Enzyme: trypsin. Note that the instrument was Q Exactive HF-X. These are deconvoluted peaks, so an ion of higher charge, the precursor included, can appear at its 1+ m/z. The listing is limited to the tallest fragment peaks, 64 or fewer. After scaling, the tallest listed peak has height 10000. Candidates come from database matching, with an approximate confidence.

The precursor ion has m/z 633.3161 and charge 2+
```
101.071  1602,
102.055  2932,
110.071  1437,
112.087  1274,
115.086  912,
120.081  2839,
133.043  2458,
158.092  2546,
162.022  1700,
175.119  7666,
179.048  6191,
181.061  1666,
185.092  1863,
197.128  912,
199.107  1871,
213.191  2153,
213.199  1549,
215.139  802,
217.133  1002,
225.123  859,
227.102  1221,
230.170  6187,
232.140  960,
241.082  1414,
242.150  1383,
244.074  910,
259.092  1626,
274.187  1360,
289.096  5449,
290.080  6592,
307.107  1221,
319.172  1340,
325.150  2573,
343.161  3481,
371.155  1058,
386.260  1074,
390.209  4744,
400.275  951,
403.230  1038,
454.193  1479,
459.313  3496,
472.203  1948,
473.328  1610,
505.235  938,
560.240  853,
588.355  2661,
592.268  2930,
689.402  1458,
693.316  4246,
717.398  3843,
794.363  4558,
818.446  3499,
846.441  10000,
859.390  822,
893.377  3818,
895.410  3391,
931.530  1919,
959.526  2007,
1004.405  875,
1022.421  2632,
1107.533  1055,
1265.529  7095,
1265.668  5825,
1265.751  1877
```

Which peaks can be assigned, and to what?
179.05 y1
307.11 y2
459.31 b2
588.36 b3
717.40 b4
846.44 b5
959.53 b6
289.10 y2-H2O
290.08 y2-NH3
689.40 a4
818.45 a5
931.53 a6
101.07 Q immonium
102.06 E immonium
133.04 C(cam) immonium
230.17 intact tag

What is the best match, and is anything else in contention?
TK[+229.1629]EEELQC[+57.0215] (prob. 99%)

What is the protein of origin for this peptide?
Tumor protein D53 (TPD52L1, Q16890), residues 197 to 204.

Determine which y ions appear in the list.
y1 and y2.